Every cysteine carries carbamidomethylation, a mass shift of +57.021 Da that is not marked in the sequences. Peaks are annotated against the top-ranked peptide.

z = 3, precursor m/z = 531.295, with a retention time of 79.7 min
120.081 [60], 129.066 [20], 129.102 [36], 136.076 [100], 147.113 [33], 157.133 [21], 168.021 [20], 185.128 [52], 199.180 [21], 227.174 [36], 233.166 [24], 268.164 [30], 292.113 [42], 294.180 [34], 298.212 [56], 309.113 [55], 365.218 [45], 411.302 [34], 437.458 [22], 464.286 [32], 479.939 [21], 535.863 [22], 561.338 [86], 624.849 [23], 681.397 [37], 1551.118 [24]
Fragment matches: 120.08 = Imm-F, 129.10 = y1-18, 136.08 = Imm-Y, 147.11 = y1, 157.13 = a2, 185.13 = b2, 199.18 = int(II-28), 227.17 = int(II), 268.16 = int(PVA), 294.18 = y2, 298.21 = b3, 365.22 = y3, 464.29 = y4, 561.34 = y5
Peptide matches:
* IAIIIGDGYDPVAFK: firm
Mods: none | Molecular formula: C76H118N16O21 | Calculated mass: 1590.8657 Da | Bonds covered: 7 of 14 | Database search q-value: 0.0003 | Measured neutral mass: 1590.863 Da

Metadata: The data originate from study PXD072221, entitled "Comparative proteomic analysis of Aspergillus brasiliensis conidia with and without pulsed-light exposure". organism=Aspergillus brasiliensis CBS 101740. The sample: strain: CBS 101740; material: conidia; treatment: pulsed light; dose: 1.24 J/cm2. Peptides were produced with trypsin as the protease. Spectrometer: Q Exactive HF.